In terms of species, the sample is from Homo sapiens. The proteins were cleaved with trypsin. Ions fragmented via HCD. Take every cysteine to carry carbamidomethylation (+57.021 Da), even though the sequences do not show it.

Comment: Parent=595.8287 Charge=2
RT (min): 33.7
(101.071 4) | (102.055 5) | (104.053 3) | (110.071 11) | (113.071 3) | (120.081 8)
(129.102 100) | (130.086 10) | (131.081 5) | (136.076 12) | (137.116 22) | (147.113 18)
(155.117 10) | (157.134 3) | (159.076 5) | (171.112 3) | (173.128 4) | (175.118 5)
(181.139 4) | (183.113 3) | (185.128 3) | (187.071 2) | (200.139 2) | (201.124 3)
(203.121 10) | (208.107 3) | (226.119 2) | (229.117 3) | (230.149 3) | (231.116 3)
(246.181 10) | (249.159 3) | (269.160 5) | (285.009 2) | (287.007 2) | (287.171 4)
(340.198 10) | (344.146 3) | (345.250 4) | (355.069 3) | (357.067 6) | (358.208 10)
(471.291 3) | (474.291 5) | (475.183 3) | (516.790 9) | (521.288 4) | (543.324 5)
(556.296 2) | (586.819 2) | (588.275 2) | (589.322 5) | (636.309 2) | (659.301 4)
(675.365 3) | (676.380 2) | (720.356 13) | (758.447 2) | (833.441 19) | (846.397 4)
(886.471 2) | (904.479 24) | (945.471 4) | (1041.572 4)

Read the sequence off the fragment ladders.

A precursor at m/z 595.8287 with charge 2+ means a neutral mass of 1189.643 Da.

y ladder as read from the C-terminus, with water plus a proton (19.018) as the base:
y1 147.113: +128.095 = K
y2 246.181: +99.068 = V
y3 345.250: +99.069 = V
y4 474.291: +129.041 = E
y5 589.322: +115.031 = D
y6 720.356: +131.034 = M
y7 833.441: +113.085 = L/I
y8 904.479: +71.038 = A
Step from the final y ion to the whole peptide (MH+): 286.17 = an unassigned stretch

For the b series, read from the N-terminus and start from a proton (1.007):
b2 159.076: +158.069 = perhaps A + S, or G + T (order unknown)
b3 287.171: +128.095 = K
b4 358.208: +71.037 = A
b5 471.291: +113.083 = L/I
b ion 846.397: +375.106 = an unassigned stretch
b ion 945.471: +99.074 = V
Whole peptide (MH+, less water) minus the last b ion: 227.17 = perhaps K + V (order unknown)

These steps get as far as [gap 158.069]KALMDEVVK, leaving the gaps open. Mass does not tell L from I, so L stands for either.

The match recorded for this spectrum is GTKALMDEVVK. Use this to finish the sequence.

GT weighs 158.069, for the gap of 158.069.
The peptide's calculated mass is 1189.638 Da.

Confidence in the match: 90%
Fragment matches: 129.10: y1-H2O; 904.48: y8; 833.44: y7; 147.11: y1; 720.36: y6; 358.21: b4; 340.20: b4-H2O; 246.18: y2; 130.09: y1-NH3; 516.79: y9++; 589.32: y5; 269.16: b3-H2O; 474.29: y4; 131.08: a2; 159.08: b2; 102.06: immonium E; 287.17: b3; 846.40: b8; 945.47: b9; 345.25: y3; 475.18: internal MDEV; 104.05: immonium M; 471.29: b5; 344.15: internal DEV; 586.82: precursor-H2O++; 886.47: y8-H2O